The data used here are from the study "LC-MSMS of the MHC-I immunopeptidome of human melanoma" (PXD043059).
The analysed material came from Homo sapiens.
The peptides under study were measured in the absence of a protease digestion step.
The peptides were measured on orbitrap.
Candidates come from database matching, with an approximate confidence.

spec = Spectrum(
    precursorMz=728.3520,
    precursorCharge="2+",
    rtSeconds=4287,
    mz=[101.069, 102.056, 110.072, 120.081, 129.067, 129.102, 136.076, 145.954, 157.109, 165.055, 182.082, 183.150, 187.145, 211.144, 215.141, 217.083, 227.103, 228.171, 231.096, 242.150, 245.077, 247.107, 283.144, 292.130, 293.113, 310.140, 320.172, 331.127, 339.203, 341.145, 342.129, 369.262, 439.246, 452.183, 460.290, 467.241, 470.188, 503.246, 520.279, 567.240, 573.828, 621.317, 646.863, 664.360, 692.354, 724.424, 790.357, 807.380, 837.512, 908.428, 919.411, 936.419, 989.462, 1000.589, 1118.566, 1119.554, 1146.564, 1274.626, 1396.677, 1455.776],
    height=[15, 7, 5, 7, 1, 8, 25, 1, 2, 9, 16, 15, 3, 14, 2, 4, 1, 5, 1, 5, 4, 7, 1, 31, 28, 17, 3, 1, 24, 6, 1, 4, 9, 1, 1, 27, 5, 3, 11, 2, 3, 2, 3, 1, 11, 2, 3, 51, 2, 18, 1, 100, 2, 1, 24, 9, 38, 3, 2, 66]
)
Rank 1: RYFPGADEPLQY
Chance of being right: 0.99
Modified residues: none; Calculated monoisotopic mass: 1454.6830 Da; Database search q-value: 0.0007; Protein: Mitogen-activated protein kinase kinase kinase 7 (MAP3K7, O43318); Position in protein: 289-300; Residues whose order the peaks leave open: R1-Y2, P4-G5, P9-L10
Peak annotations: 102.056 [E immonium], 120.081 [F immonium], 129.067 [internal-GA], 136.076 [Y immonium], 182.082 [y1], 183.150 [internal-PL-CO], 211.144 [internal-PL], 217.083 [internal-DE-CO], 227.103 [internal-EP], 242.150 [internal-LQ], 245.077 [internal-DE], 292.130 [y2-H2O], 293.113 [y2-NH3], 310.140 [y2], 320.172 [b2], 339.203 [internal-PLQ], 341.145 [internal-PGAD], 342.129 [internal-DEP], 439.246 [a3], 467.241 [b3], 470.188 [internal-PGADE], 520.279 [y4], 567.240 [internal-PGADEP], 621.317 [b5], 664.360 [a6], 692.354 [b6], 790.357 [b7-NH3], 807.380 [b7], 908.428 [a8], 936.419 [b8], 989.462 [y9], 1118.566 [a10], 1146.564 [b10], 1274.626 [b11]